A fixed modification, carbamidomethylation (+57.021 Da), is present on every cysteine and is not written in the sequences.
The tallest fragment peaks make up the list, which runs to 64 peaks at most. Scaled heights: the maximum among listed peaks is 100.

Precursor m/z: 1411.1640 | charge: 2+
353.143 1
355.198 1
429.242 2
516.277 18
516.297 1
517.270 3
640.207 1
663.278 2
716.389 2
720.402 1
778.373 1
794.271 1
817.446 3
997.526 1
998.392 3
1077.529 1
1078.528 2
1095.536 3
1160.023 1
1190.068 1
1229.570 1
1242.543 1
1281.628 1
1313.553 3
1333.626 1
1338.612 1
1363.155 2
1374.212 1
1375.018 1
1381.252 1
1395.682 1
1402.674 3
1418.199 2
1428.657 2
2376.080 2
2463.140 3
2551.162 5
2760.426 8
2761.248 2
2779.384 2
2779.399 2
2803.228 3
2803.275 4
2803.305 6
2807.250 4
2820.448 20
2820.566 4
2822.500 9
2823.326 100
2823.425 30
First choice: SALSSGCGYDIMALNSVDYTTVSPNAK (prob. 0.50); SAISSGCGYDIMALNSVDYTTVSPNAK (prob. 0.50)
Observed mass: 2820.313 Da
Fragment assignments (first sequence): 429.242: y4, 516.277: y5, 663.278: b7, 716.389: y7, 817.446: y8, 998.392: b10, 1077.529: y10-H2O, 1095.536: y10, 1160.023: y21²⁺, 1281.628: y12, 1313.553: b13, 1395.682: y13, 2376.080: y22, 2463.140: y23

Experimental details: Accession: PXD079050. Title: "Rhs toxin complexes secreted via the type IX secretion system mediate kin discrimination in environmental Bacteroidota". In terms of species, the sample is from Chryseobacterium nematophagum. Sample conditions: material: culture supernatant (secreted proteins); time: overnight culture; extract: TCA precipitation. Peptides were produced with trypsin as the protease. MS instrument: timsTOF HT.